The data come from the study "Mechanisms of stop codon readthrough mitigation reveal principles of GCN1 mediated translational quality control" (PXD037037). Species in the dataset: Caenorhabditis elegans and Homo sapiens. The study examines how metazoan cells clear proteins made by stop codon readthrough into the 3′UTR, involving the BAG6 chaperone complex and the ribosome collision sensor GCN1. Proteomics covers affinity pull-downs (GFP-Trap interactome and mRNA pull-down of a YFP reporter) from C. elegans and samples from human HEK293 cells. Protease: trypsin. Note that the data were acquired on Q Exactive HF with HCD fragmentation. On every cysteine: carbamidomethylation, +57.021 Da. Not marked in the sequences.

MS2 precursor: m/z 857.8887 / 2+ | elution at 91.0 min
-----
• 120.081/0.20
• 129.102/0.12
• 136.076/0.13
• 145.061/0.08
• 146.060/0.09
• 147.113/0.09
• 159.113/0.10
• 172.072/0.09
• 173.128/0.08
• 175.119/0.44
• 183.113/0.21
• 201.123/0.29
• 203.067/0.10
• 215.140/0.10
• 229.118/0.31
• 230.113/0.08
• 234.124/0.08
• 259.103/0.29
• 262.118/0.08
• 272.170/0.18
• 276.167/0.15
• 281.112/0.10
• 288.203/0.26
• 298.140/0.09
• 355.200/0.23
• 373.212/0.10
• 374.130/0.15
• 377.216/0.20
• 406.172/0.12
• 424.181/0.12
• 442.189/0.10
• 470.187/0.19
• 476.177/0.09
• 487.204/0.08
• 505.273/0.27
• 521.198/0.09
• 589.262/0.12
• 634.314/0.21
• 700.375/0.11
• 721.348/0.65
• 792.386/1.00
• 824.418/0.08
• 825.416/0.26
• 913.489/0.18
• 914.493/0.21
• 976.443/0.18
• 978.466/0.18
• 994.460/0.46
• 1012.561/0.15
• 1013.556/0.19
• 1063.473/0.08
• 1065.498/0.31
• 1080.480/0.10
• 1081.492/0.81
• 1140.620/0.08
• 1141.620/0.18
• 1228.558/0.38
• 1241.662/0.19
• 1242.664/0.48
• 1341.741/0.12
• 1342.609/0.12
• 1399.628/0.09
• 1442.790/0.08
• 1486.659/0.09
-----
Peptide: LDSGNFSW[+15.9949]ASEQTTR
Confidence in the match: 75%
Measured neutral mass: 1713.763 Da
Annotated peaks: y7 at 792.386; y9 at 1081.492; y6 at 721.348; y8 at 994.460; y1 at 175.119; y10 at 1228.558; b2 at 229.118; a2 at 201.123; int. SGN at 259.103; y4 at 505.273; y5 at 634.314; y3 at 377.216; imm. F at 120.081; b5-NH3 at 470.187; y8-H2O at 976.443; y2 at 276.167; int. DSGN at 374.130; y11 at 1342.609; int. SGNF at 406.172; int. DS at 203.067; y12 at 1399.628; y13 at 1486.659; int. GN at 172.072; b3-H2O at 298.140; y9-H2O at 1063.473; int. NF-CO at 234.124; int. SG at 145.061; int. NF at 262.118; int. QT at 230.113